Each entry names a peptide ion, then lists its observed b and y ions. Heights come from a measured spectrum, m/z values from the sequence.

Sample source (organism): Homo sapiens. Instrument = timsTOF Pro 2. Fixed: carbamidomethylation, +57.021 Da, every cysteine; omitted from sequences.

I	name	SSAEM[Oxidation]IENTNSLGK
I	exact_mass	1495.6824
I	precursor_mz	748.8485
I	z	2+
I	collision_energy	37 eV
1293.563,42 = b12
1122.546,60 = y10
975.511,22 = y9
878.356,11 = b8
862.427,97 = y8
764.313,29 = b7
733.384,57 = y7
635.271,81 = b6
619.341,56 = y6
522.186,40 = b5
518.293,39 = y5
404.250,53 = y4
375.151,100 = b4

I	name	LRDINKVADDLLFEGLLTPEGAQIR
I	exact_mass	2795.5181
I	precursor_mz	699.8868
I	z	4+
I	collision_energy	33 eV
963.538,36 = b17++
906.996,56 = b16++
871.463,48 = y8
850.454,56 = b15++
772.428,44 = y14++
770.416,100 = y7
673.363,35 = y6
612.346,25 = b5
544.320,35 = y5
513.291,24 = b9++
385.711,8 = y7++

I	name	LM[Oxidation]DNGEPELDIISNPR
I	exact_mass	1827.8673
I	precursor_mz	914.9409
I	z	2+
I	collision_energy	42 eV
1453.728,48 = y13
1356.635,59 = b12
1153.621,60 = y10
1056.568,51 = y9
927.526,41 = y8
902.356,96 = b8
699.415,44 = y6
676.261,48 = b6
490.197,100 = b4
473.247,65 = y4
386.215,95 = y3
376.154,79 = b3

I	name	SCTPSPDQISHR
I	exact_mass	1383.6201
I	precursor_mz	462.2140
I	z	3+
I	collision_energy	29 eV
939.464,32 = y8
873.341,36 = b8
852.432,73 = y7
755.379,23 = y6
745.282,31 = b7
649.301,55 = y11++
640.353,66 = y5
569.286,82 = y10++
533.202,49 = b5
518.762,100 = y9++
512.294,25 = y4
470.236,78 = y8++
426.720,51 = y7++
399.210,55 = y3
312.178,54 = y2
248.070,55 = b2

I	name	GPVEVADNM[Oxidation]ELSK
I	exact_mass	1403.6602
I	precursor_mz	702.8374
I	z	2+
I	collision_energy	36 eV
1258.562,22 = b12
1171.530,24 = b11
1151.525,46 = y10
1058.446,33 = b10
1022.482,37 = y9
923.414,100 = y8
852.377,43 = y7
782.368,34 = b8
737.350,36 = y6
668.325,47 = b7
553.298,79 = b6
482.261,58 = b5
476.271,83 = y4
383.193,26 = b4
347.229,78 = y3
254.150,87 = b3
234.145,64 = y2

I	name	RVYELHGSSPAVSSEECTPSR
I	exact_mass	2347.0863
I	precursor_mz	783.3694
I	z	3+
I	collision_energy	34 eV
1222.537,66 = y11
1151.500,54 = y10
1052.431,55 = y9
965.399,75 = y8
942.479,100 = b8
864.913,73 = b16++
855.447,77 = b7
798.426,27 = b6
692.354,85 = b13++
661.367,59 = b5
648.838,80 = b12++
620.282,56 = y5
599.304,64 = b11++
576.253,43 = y10++
548.283,63 = b4
399.716,86 = b6++

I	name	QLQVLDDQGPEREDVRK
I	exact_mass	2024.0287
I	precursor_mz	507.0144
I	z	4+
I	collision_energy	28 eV
812.415,19 = b7
722.345,40 = y12++
697.388,17 = b6
664.831,40 = y11++
607.318,23 = y10++
582.361,22 = b5
543.289,100 = y9++
469.277,33 = b4
402.282,30 = y3
370.208,44 = b3

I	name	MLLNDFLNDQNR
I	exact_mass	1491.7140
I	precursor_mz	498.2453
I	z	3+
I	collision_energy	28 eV
759.374,28 = y6
734.354,40 = b6
646.290,100 = y5
587.286,37 = b5
532.247,34 = y4
472.259,41 = b4
417.220,30 = y3
380.191,51 = y6++
289.162,30 = y2